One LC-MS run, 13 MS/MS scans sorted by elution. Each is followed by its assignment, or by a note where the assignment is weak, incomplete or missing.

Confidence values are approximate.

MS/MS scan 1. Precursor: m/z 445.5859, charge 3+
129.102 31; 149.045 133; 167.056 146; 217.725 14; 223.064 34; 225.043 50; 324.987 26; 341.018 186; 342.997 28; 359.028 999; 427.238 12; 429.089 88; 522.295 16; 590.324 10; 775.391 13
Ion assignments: y1-H2O 129.102; y9 2+ 522.295; y5 590.324
Assignment: YKPDLKEASRK
Probability: 0.60

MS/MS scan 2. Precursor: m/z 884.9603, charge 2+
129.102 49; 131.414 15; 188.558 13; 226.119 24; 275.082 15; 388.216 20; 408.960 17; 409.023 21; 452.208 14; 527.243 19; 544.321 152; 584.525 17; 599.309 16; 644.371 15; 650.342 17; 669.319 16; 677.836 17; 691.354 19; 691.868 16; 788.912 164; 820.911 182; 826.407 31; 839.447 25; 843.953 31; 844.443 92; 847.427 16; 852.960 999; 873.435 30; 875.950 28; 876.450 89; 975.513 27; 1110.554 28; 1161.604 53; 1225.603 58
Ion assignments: y1-H2O 129.102; y4 388.216; y5 544.321; b12 2+ 691.354; precursor-CH4SO 2+ 852.960; precursor-H2O 2+ 875.950; precursor-NH3 2+ 876.450; b10 1110.554; b11-CH4SO 1161.604; b11 1225.603
Assignment: AGM[+15.9949]THIVREVDRPGSK
Probability: 0.60

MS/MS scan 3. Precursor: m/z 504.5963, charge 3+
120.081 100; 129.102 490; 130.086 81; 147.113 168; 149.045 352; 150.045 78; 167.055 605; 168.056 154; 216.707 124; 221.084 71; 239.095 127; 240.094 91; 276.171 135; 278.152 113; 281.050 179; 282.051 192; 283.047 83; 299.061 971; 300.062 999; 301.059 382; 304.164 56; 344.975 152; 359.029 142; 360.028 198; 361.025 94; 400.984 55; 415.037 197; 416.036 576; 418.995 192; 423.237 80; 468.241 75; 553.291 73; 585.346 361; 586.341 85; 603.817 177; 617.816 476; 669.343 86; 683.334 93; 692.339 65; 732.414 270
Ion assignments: y1-H2O 129.102; y1-NH3 130.086; y1 147.113; y2 278.152; b9 2+ 468.241; b11 2+ 553.291; b12 2+ 617.816; b13 2+ 683.334
Assignment: RGPPRNAGEIGEMK
Probability: 0.90
Intensity explained: 17%
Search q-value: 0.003

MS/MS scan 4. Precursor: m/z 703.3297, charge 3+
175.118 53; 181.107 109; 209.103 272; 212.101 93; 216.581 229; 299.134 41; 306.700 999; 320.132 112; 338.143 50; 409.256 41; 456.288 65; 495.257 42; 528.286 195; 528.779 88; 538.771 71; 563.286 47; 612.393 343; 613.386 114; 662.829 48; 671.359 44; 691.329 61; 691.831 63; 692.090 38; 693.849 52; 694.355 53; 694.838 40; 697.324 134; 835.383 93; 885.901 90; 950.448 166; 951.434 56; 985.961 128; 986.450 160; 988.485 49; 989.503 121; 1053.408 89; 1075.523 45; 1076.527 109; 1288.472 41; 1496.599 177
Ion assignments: y1 175.118; a2 181.107; b2 209.103; internal-GPG 212.101; internal-GSGP 299.134; y5 2+ 306.700; b3-H2O 320.132; b3 338.143; y10 2+ 528.286; y5 612.393; y13 2+ 662.829; precursor-H2O 3+ 697.324; y18 2+ 835.383; y20 2+ 950.448; y21 2+ 985.961; b12 1053.408; b17 1496.599
Assignment: HAETSGGSGPGDSGPSDPRLAR
Probability: 0.90
Intensity explained: 64%
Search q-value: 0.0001
Source protein: Zinc finger CCCH domain-containing protein 4 (Zc3h4, Q6ZPZ3)

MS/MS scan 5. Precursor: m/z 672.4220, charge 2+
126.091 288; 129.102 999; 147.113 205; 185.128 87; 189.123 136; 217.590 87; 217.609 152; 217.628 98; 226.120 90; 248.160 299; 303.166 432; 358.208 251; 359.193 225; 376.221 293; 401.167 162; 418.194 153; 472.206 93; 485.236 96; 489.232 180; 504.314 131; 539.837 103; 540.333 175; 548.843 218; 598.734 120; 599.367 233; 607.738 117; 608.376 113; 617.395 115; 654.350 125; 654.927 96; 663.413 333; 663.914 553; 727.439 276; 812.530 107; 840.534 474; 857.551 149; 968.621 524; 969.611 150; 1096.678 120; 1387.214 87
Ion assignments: y1-H2O 129.102; y1 147.113; y2 248.160; y3-H2O 358.208; y3-NH3 359.193; y3 376.221; y4 504.314; b10-H2O 2+ 539.837; b10-NH3 2+ 540.333; b10 2+ 548.843; b11 2+ 599.367; y5 617.395; precursor-H2O 2+ 663.413; precursor-NH3 2+ 663.914; b7 727.439; a8 812.530; b8 840.534; b9 968.621; b10 1096.678
Assignment: RLVTTGVLKQTK
Probability: 0.90
Intensity explained: 65%
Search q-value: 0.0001

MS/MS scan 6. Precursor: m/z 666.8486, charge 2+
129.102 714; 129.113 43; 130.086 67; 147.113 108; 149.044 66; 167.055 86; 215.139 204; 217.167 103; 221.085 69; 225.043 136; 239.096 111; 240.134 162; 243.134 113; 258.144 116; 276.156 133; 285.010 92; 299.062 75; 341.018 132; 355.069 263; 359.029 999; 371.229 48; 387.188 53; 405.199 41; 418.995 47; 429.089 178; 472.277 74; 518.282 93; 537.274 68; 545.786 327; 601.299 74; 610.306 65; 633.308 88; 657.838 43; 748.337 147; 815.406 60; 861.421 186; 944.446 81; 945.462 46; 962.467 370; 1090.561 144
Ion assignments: y1-H2O 129.102; y1-NH3 130.086; y1 147.113; a2 215.139; b2 243.134; y2-H2O 258.144; y2 276.156; b3 371.229; y3-H2O 387.188; y3 405.199; b4 472.277; y4 518.282; y9-NH3 2+ 537.274; y9 2+ 545.786; y10-H2O 2+ 601.299; y10 2+ 610.306; y5 633.308; precursor-H2O 2+ 657.838; y6 748.337; y7 861.421; y8 962.467; y9 1090.561
Assignment: LEKTIDDLEEK
Probability: 0.99
Intensity explained: 54%
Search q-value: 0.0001
Source protein: Tropomyosin alpha-4 chain (Tpm4, Q6IRU2)

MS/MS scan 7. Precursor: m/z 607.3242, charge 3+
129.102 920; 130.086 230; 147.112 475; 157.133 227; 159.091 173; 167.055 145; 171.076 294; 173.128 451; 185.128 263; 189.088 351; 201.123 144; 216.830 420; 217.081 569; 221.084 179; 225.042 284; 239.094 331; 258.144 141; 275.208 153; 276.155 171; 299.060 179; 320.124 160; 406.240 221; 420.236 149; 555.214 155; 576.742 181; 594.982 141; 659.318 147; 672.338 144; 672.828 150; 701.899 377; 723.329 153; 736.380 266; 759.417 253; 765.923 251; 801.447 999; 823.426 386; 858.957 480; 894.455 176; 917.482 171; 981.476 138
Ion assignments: y1-H2O 129.102; y1-NH3 130.086; y1 147.112; b8 2+ 420.236; y6 736.380; y7-CH4SO 759.417; y7 823.426; y8 894.455; y9-CH4SO 917.482; y9 981.476
Assignment: KPRGTEGLSASESLM[+15.9949]LK
Probability: 0.90
Intensity explained: 28%
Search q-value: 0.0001
Source protein: E3 ubiquitin-protein ligase MYCBP2 (Mycbp2, Q7TPH6)

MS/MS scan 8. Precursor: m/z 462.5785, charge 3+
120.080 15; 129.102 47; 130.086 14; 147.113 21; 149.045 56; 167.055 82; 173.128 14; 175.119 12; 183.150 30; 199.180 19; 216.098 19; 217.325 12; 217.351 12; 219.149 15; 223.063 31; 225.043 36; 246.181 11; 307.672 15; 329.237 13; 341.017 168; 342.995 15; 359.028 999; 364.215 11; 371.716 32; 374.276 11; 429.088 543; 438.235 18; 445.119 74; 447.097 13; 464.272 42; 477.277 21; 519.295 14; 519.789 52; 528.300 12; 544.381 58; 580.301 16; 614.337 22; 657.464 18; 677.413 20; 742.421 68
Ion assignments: y1 175.119; b2 216.098; y6 2+ 371.716; y6 742.421
Assignment: TNMSPIPKDNLR
Probability: 0.90
Intensity explained: 5%
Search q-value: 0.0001
Source protein: Transcriptional repressor NF-X1 (Nfx1, B1AY10)

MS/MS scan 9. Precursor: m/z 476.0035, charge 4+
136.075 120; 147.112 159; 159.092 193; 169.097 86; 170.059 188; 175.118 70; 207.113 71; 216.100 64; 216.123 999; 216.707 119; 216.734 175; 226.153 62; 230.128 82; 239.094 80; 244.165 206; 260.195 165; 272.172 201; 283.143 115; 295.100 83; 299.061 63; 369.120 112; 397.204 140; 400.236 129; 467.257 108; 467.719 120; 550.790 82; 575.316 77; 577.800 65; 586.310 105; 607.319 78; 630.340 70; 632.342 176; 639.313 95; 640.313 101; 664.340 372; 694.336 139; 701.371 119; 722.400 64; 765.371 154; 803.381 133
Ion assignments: y1 147.112; a2 207.113; y2-H2O 226.153; y2 244.165; y9 2+ 550.790; y10-NH3 2+ 577.800; y10 2+ 586.310; b14 2+ 765.371
Assignment: FSPALDVASDNHFKKPK
Probability: 0.90
Intensity explained: 16%
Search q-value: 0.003
Source protein: Elongin-A (Eloa, Q8CB77)

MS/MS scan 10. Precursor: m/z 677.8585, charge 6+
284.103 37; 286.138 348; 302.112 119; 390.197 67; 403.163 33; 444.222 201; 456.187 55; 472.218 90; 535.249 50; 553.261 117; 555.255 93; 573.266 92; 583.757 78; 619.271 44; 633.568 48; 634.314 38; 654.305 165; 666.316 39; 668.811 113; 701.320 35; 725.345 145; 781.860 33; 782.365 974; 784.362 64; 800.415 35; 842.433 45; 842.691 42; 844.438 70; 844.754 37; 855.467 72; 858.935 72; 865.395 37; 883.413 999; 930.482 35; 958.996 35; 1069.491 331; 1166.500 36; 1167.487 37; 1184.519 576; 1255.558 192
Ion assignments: y18 2+ 930.482; y19 2+ 958.996
Assignment: QQLAQQPANGAAPLKEDAVSKGPSAPFVSPHSSTRPPPAK
Probability: 0.60
Likely also present: VADWTGATYQDK/2 at m/z 677.82, with b3 286.138; y3 390.197; b4 472.218; y4 553.261; b5 573.266; y5 654.305; y6 725.345; y7 782.365; y8 883.413; y9 1069.491; y10 1184.519; y11 1255.558

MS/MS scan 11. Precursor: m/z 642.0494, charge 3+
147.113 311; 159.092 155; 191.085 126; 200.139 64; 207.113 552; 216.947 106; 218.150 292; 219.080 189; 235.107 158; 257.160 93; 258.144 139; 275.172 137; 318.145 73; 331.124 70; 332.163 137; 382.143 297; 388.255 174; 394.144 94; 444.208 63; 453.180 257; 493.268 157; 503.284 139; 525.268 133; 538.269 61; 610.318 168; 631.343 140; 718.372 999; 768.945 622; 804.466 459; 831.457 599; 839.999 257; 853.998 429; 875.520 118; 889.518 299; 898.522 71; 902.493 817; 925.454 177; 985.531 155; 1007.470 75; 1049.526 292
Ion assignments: y1 147.113; y2-H2O 200.139; y2 218.150; y4 388.255; y5 503.284; y6 631.343; b13 2+ 768.945; b14 2+ 804.466; b15 2+ 853.998; b16 2+ 889.518
Assignment: AIRILVQERLTQDAVAK
Probability: 0.90
Intensity explained: 30%
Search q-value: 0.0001
Source protein: RNA transcription, translation and transport factor protein (RTRAF, Q9CQE8)
Likely also present: SFM[+15.9949]ALSQDIQK/2 at m/z 642.32, with b2 235.107; y2 275.172; b3 382.143; b4 453.180; y6 718.372; y7 831.457; y8 902.493; y9 1049.526

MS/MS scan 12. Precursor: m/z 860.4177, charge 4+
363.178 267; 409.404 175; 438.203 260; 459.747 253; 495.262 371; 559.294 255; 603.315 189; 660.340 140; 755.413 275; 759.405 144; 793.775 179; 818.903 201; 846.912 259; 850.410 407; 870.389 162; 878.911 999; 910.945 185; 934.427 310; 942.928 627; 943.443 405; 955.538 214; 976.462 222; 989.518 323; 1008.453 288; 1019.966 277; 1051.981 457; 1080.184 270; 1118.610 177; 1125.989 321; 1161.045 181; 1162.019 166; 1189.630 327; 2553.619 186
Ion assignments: internal-PGAH 363.178; y4 438.203; b7 660.340; b8 759.405; y16-CH4SO 2+ 846.912; y15 2+ 850.410; y16-NH3 2+ 870.389; y16 2+ 878.911; y17-CH4SO 2+ 910.945; y17-NH3 2+ 934.427; y17 2+ 942.928; b10 955.538; y18-CH4SO 2+ 976.462; y18 2+ 1008.453; y19 2+ 1051.981; y30 3+ 1080.184; b11 1118.610; y21 2+ 1161.045; b12 1189.630
Assignment: TVPGAHPVPVYAFSMQGPTYREEASQTVGSM[+15.9949]K
Probability: 0.90
Intensity explained: 62%
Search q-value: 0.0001
Source protein: Protein PML (Pml, Q60953)

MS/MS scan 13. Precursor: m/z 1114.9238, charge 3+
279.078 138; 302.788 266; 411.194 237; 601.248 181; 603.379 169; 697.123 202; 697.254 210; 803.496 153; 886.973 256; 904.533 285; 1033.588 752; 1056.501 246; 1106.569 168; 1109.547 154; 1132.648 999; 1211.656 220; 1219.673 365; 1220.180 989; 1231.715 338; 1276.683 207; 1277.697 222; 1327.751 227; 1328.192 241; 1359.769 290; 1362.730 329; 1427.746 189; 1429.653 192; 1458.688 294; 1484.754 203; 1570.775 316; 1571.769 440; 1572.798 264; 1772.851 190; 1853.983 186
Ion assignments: b6-H2O 601.248; y5 603.379; y7 803.496; y16 2+ 886.973; y8 904.533; y9 1033.588; b20 2+ 1056.501; y10 1132.648; y22 2+ 1219.673; y22 2+ 13C 1220.180; y11 1231.715; y23 2+ 1276.683; y12 1359.769; y25 2+ 1362.730; y27 2+ 1484.754; b15 1570.775; b15 13C 1571.769
Assignment: SLSSDEATNPISRVLNGNQQVVETSLKQTVK
Probability: 0.90
Intensity explained: 64%
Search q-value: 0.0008
Source protein: FMR1-interacting protein NUFIP2 (Nufip2, Q5F2E7)

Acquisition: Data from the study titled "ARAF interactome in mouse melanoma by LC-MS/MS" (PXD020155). Origin (species): Mus musculus. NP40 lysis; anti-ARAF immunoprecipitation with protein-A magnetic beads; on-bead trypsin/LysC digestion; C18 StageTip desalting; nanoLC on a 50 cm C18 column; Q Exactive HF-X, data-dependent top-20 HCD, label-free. Recorded for this sample: strain: NRAS-mutated mouse melanoma cells; material: cultured melanoma cells; medium: HAM F-12 with 10% fetal bovine serum; extract: anti-ARAF immunoprecipitation, on-bead tryptic digest. Proteolysis: trypsin. Mass spectrometer: Q Exactive HF-X. Fragmentation method: HCD.